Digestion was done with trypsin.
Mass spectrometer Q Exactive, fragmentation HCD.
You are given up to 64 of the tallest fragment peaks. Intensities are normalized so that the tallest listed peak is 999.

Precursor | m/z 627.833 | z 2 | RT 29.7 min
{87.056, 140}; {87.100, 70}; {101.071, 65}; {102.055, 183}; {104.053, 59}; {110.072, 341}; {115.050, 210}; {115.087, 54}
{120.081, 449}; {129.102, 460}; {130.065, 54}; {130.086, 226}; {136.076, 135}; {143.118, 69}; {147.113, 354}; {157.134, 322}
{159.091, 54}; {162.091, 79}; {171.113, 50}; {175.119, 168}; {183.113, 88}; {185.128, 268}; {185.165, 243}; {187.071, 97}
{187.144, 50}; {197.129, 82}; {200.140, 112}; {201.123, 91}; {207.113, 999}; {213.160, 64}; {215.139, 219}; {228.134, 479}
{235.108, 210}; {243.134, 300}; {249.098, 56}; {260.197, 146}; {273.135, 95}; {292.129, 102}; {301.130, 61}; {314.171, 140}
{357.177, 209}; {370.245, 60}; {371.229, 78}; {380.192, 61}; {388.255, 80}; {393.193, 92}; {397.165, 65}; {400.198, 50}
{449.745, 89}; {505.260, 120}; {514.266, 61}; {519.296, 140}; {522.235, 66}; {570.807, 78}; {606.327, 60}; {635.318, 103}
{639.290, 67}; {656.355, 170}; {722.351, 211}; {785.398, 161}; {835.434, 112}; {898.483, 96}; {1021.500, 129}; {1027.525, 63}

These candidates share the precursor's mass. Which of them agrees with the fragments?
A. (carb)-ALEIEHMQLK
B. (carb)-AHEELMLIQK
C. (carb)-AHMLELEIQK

Best fit: A

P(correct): 90%
Marked peaks: a1 (87.056), immonium Q (101.071), immonium E (102.055), immonium M (104.053), immonium H (110.072), b1 (115.050), y1-18 (129.102), y1-17 (130.086), y1 (147.113), a2 (200.140), b2 (228.134), y2 (260.197), b3 (357.177), y3-18 (370.245), y3-17 (371.229), internal IEH (380.192), y3 (388.255), internal HMQ (397.165), y7^2+ (449.745), y8-18^2+ (505.260), y8^2+ (514.266), y4 (519.296), y9^2+ (570.807), y5 (656.355), y6 (785.398), y7 (898.483), y8 (1027.525)